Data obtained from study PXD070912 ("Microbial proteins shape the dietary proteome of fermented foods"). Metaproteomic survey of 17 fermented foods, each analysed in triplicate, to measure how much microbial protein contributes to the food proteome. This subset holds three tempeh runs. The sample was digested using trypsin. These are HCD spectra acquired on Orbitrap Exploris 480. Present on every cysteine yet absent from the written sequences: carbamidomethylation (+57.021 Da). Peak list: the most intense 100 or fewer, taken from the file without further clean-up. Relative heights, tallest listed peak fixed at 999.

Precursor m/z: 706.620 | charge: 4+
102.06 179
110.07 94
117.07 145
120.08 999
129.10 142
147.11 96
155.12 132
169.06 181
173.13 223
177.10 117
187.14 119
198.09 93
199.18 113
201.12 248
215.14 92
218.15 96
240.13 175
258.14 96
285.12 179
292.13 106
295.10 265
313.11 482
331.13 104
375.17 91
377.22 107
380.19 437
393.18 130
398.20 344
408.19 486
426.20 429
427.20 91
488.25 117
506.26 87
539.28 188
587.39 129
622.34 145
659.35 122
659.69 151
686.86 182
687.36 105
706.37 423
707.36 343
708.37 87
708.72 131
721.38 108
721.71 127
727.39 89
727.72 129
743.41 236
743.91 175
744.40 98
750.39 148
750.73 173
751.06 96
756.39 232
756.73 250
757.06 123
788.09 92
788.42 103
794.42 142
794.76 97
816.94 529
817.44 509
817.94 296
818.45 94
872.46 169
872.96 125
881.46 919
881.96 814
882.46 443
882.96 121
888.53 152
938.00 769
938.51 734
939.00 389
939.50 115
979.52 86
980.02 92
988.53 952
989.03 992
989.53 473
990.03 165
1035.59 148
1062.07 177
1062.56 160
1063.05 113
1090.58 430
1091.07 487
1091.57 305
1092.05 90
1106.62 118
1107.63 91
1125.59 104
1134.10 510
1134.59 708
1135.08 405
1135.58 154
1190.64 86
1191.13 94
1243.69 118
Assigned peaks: 147.11 -> y1 +K, 218.15 -> y2 +A, 587.39 -> y5 +KQI, 1035.59 -> y9, 1106.62 -> y10 +A, 1243.69 -> y11 +H, 622.34 -> y11^2, 686.86 -> y12^2 +E, 743.41 -> y13^2 +L, 816.94 -> y14^2 +F, 881.46 -> y15^2 +E, 938.00 -> y16^2 +L, 988.53 -> y17^2 +T, 659.35 -> y17^3, 1062.07 -> y18^2 +F, 1090.58 -> y19^2 +G, 727.39 -> y19^3, 1134.10 -> y20^2 +S, 756.39 -> y20^3, 1190.64 -> y21^2 +L, 331.13 -> b4, 129.10 -> y1-18, 201.12 -> y2-17, 872.46 -> y15-18^2, 979.52 -> y17-18^2, 169.06 -> b2-18, 313.11 -> b4-18, 426.20 -> b5-18, 539.28 -> b6-18, 102.06 -> a1, 187.14 -> int. TL-28, 215.14 -> int. TL, 240.13 -> int. GSI-18, 258.14 -> int. GSI, 292.13 -> int. SGF, 380.19 -> int. LEH, 393.18 -> int. SGFT, 110.07 -> imm(H), 120.08 -> imm(F), 427.20 -> b5-18 M+1, 659.69 -> y17^3 M+1, 687.36 -> y12^2 M+1, 727.72 -> y19^3 M+1, 743.91 -> y13^2 M+1, 744.40 -> y13^2 M+2, 756.73 -> y20^3 M+1, 757.06 -> y20^3 M+2, 817.44 -> y14^2 M+1, 817.94 -> y14^2 M+2, 818.45 -> y14^2 M+3, 872.96 -> y15-18^2 M+1, 881.96 -> y15^2 M+1, 882.46 -> y15^2 M+2, 882.96 -> y15^2 M+3, 938.51 -> y16^2 M+1, 939.00 -> y16^2 M+2, 939.50 -> y16^2 M+3, 980.02 -> y17-18^2 M+1, 989.03 -> y17^2 M+1, 989.53 -> y17^2 M+2, 990.03 -> y17^2 M+3, 1062.56 -> y18^2 M+1, 1091.07 -> y19^2 M+1, 1091.57 -> y19^2 M+2, 1107.63 -> y10 M+1, 1134.59 -> y20^2 M+1, 1135.08 -> y20^2 M+2, 1135.58 -> y20^2 M+3, 1191.13 -> y21^2 M+1
Candidate: EGGSILSGFTLEFLEHAFSVDKQIAK 99%
PTMs: none
Elemental formula: C129H199N31O40
Matched intensity: 79%
Backbone bonds with an ion: 17 of 25
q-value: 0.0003
Specificity: one end was not made by the enzyme